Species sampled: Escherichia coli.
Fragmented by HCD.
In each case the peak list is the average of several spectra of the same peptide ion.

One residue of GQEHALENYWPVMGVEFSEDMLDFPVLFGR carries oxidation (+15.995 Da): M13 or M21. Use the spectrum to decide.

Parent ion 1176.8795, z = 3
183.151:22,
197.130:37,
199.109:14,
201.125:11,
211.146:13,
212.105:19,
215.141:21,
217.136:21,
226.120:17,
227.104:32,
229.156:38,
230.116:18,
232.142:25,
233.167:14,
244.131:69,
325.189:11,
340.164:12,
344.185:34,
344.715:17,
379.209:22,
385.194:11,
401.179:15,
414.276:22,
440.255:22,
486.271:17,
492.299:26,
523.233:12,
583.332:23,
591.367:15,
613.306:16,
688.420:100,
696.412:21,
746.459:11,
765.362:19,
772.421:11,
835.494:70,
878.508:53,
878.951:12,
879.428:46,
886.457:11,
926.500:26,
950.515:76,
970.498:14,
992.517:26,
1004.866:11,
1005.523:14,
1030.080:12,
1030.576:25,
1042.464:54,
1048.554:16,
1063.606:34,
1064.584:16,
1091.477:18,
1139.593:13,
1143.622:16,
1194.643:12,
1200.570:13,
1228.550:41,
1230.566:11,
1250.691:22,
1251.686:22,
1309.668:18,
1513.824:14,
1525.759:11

Localized to M13: GQEHALENYWPVM[+15.9949]GVEFSEDMLDFPVLFGR. The assignment to M13 agrees with y10 at 1194.643, y11 at 1309.668 and y13 at 1525.759, while the assignment to M21 does not.

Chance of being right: 0.98
Explained peaks: 688.420 (y6); 950.515 (y8); 835.494 (y7); 1042.464 (b9); 1228.550 (b10); 1063.606 (y9); 492.299 (y4); 232.142 (y2); 379.209 (y3); 765.362 (b7); 1309.668 (y11); 344.715 (y6++); 591.367 (y5); 1200.570 (a10); 1194.643 (y10); 523.233 (b5); 1525.759 (y13)